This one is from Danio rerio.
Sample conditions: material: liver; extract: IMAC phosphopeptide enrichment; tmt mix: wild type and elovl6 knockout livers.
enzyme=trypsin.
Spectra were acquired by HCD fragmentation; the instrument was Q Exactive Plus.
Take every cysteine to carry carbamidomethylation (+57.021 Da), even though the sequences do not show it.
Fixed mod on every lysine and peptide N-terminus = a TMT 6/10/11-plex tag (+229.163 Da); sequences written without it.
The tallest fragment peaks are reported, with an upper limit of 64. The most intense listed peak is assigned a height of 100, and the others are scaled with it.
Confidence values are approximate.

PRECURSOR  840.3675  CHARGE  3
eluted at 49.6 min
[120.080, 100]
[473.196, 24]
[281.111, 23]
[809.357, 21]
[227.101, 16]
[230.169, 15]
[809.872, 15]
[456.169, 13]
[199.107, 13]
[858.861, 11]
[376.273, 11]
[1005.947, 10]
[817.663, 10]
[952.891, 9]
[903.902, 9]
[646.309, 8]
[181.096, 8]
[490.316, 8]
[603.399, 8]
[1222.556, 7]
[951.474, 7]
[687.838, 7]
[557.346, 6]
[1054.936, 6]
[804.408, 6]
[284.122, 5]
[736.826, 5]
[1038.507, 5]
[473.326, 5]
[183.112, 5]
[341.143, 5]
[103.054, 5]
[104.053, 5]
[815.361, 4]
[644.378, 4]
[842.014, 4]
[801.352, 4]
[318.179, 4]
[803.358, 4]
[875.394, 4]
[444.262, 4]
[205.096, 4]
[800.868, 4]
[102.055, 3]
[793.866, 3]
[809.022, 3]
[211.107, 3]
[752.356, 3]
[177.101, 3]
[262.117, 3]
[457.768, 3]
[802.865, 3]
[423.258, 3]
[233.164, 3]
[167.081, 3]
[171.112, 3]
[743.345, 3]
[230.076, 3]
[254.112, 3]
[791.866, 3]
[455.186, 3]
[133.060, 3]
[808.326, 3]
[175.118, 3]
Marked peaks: 281.111 = y2 +FD, 423.258 = b3(2+) +KEE, 736.826 = b8(2+), 801.352 = b9(2+) +E, 858.861 = b10(2+) +D, 457.768 = b4-H3PO4(2+), 687.838 = b8-H3PO4(2+), 752.356 = b9-H3PO4(2+), 809.872 = b10-H3PO4(2+), 262.117 = int. GFG, 318.179 = int. FGL, 102.055 = Imm-E, 104.053 = Imm-M, 120.080 = Imm-F, 230.169 = whole tag
Ranking:
1. KEES[Phospho]EESDEDM[Oxidation]GFGLFD with an M+1 precursor 50%
2. KEESEES[Phospho]DEDM[Oxidation]GFGLFD with an M+1 precursor 20%